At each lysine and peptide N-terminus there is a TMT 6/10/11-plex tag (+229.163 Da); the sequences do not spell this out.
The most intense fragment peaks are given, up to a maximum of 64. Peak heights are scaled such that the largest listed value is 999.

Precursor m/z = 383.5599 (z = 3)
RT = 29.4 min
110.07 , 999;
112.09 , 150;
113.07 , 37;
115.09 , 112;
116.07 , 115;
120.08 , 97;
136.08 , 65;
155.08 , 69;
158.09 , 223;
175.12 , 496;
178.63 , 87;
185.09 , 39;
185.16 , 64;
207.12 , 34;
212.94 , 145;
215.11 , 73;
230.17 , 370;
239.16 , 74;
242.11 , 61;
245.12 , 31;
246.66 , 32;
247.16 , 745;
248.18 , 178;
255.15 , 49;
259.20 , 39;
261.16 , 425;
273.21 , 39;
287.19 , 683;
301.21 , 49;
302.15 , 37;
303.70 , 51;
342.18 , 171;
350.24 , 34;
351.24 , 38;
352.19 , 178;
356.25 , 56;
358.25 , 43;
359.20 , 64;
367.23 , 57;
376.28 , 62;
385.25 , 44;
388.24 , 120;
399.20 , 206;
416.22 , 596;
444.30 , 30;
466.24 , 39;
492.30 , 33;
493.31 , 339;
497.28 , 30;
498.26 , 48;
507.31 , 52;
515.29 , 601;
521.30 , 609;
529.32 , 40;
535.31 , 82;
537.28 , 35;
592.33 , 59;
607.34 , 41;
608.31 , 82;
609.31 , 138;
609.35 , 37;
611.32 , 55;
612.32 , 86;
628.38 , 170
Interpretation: GPHLVGPSR
Assignment confidence: 0.99
Mods: only the fixed ones | Elemental formula: C48[13C]4H86N15[15N]O13 | Monoisotopic mass: 1147.6665 Da | Share of listed intensity explained: 66% | Bonds covered: 6 of 8 | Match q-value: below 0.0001 | From protein: Ryanodine receptor 1 (RYR1, A0A3Q2ID92) | Position in protein: 836-844 | Organism: Equus caballus | Precursor neutral mass: 1147.658 Da | Residues the ladder does not order: P2-H3, P7-S8
Annotated peaks: 110.07 H immonium, 112.09 R-NH3 immonium, 155.08 internal GP, 158.09 y_1-NH3, 175.12 y_1, 185.09 internal PS, 230.17 whole tag, 242.11 internal GPS, 245.12 y_2-NH3, 259.20 a_1, 261.16 b_3²⁺, 287.19 b_1, 342.18 y_3-NH3, 356.25 a_2, 359.20 y_3, 367.23 b_5²⁺, 399.20 y_4-NH3, 416.22 y_4, 493.31 a_3, 497.28 y_5-H2O, 498.26 y_5-NH3, 515.29 y_5, 521.30 b_3, 628.38 y_6

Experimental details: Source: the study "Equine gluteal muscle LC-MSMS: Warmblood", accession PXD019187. Sample species: Equus caballus. Experimental condition: strain: Warmblood; material: gluteus medius muscle; mixed groups: myofibrillar myopathy and control horses in one TMT10 set; extract: RIPA buffer protein extract, tryptic peptides. Digest: trypsin. Analysis was carried out on Q Exactive HF.